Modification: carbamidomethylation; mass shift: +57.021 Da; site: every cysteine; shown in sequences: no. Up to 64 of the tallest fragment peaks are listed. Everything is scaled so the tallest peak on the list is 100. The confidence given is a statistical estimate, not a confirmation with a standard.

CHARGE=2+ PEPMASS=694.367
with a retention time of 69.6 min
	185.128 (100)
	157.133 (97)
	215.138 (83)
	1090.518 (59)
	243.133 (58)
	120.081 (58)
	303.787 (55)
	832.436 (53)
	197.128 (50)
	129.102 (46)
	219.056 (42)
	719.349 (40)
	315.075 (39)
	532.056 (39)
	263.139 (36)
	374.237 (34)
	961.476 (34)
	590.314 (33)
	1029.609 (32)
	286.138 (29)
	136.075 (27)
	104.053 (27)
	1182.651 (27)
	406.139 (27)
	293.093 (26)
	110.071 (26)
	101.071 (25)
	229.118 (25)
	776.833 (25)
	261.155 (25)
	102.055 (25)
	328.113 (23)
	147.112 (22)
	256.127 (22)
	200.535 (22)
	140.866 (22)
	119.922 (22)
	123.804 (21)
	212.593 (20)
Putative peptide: ALLEELESELNK
Probability correct: 0.99
Elemental formula: C60H102N14O23
Monoisotopic mass: 1386.7242 Da
Explained intensity: 38%
Cleavages seen: 9 of 11
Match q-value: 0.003
Protein: Uncharacterized protein LOC116308018 (LOC116308018, A0A6P8J2L3)
Residues: 394-405
Precursor neutral mass: 1386.719 Da
Assigned peaks: {"y1": 147.112, "y2": 261.155, "y3": 374.237, "y5": 590.314, "y6": 719.349, "y7": 832.436, "y8": 961.476, "y9": 1090.518, "b2": 185.128, "y1-18": 129.102, "a2": 157.133, "immonium E": 102.055}

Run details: Sampled organism(s): Actinia fragacea. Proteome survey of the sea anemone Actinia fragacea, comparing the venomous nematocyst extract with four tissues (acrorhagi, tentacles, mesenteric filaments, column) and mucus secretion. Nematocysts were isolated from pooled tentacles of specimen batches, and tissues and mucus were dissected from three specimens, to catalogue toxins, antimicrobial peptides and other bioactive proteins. Experimental condition: extract: SDT buffer protein extract, trypsin digest. Proteolysis: trypsin. The fragmentation method was HCD, and the measurements were made on Q Exactive HF.